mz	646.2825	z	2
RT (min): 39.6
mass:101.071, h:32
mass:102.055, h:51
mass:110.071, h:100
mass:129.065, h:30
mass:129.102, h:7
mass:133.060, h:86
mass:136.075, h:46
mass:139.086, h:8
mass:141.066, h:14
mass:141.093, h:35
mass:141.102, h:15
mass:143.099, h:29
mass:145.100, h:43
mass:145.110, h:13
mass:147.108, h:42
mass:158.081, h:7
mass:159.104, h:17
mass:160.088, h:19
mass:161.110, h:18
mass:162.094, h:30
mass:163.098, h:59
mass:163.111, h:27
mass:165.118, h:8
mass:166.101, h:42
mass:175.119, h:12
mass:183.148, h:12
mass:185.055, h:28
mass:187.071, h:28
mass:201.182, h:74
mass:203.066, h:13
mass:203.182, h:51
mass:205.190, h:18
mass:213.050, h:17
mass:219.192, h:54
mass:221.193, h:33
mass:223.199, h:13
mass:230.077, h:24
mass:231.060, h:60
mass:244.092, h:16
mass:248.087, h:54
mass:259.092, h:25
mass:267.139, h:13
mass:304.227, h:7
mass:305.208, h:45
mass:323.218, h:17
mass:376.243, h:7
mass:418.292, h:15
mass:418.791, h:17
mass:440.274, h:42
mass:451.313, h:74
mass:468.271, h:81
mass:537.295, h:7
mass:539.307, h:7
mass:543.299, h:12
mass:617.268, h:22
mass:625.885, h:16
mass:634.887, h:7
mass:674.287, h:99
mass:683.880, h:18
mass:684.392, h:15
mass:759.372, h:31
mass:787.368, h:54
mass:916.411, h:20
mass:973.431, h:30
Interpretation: (+304.21)-YC(+45.99)GLEGADN, 0.99
Mods: an iTRAQ 8-plex tag on the N-terminus and methylthio (MMTS) blocking on C2
Elemental formula: C46[13C]7H82N13[15N]O19S2
Theoretical neutral mass: 1290.5527 Da
Bond coverage: 8 of 8
Protein's organism: Trichinella pseudospiralis
Measured neutral mass: 1290.550 Da
Order not fixed by the main ion series: none
Peak annotations: 102.06 (E immonium), 133.06 (y1), 136.08 (Y immonium), 230.08 (y2-H2O), 231.06 (y2-NH3), 244.09 (GAD internal), 248.09 (y2), 305.21 (intact tag), 440.27 (a1), 468.27 (b1), 617.27 (b2), 674.29 (b3), 759.37 (a4), 787.37 (b4), 916.41 (b5), 973.43 (b6)

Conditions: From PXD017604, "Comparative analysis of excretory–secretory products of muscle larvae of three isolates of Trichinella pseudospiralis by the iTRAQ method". Species of origin: Trichinella pseudospiralis. Conditions of this sample: material: excretory-secretory products of muscle larvae; time: muscle larva stage; isolates mixed: USA, Australia, Russia (2 channels each). Protease: trypsin. Instrument of acquisition: Q Exactive.